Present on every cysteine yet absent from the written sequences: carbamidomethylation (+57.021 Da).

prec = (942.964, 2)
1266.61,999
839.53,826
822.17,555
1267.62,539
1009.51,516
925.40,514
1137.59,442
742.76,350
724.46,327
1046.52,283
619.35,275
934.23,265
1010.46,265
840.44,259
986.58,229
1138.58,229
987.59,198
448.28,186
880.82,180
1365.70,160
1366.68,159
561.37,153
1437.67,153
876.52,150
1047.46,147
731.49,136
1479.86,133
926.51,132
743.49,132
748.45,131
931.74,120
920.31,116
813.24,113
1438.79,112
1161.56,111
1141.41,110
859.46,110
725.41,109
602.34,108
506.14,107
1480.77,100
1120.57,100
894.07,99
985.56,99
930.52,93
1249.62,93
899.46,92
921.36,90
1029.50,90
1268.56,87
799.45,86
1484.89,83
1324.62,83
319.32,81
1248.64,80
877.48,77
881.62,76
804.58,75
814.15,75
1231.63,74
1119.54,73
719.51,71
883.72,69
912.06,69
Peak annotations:
- y3 +TAK, 319.32
- y4 +E, 448.28
- y5 +I, 561.37
- y6 +Y, 724.46
- y7 +D, 839.53
- y9 +AV, 1009.51
- y10 +Q, 1137.59
- y11 +E, 1266.61
- y12 +V, 1365.70
- y13 +N, 1479.86
- y14²⁺ +Y, 822.17
- b5, 619.35
- b6 +E, 748.45
- b7 +Q, 876.52
- b9 +AV, 1046.52
- b10 +D, 1161.56
- b11 +Y, 1324.62
- b12 +I, 1437.67
- y10-H2O, 1119.54
- y10-NH3, 1120.57
- y11-H2O, 1248.64
- y11-NH3, 1249.62
- b5-NH3, 602.34
- b7-NH3, 859.46
- b8-NH3, 930.52
- b9-NH3, 1029.50
- b6-NH3 or y13-H2O²⁺, 731.49
- p-H2O²⁺, 934.23
- y6 isotope, 725.41
- y7 isotope, 840.44
- y9 isotope, 1010.46
- b9 isotope, 1047.46
- y10 isotope, 1138.58
- y11 isotope, 1267.62
- y12 isotope, 1366.68
- b12 isotope, 1438.79
- y13 isotope, 1480.77
Putative peptide: IEYNVEQAVDYIETAK
Probability correct: 99%
Formula: C84H129N19O30
Monoisotopic mass: 1883.9153 Da
Bonds covered: 11 of 15

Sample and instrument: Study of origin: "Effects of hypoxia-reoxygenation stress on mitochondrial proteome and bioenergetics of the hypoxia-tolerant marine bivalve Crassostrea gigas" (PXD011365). The sample was prepared from Magallana gigas. Conditions of this sample: material: gill mitochondria; extract: phosphoprotein-enriched mitochondrial proteins. Protease: trypsin. Fragment masses are of low resolution, good to about 0.5 m/z.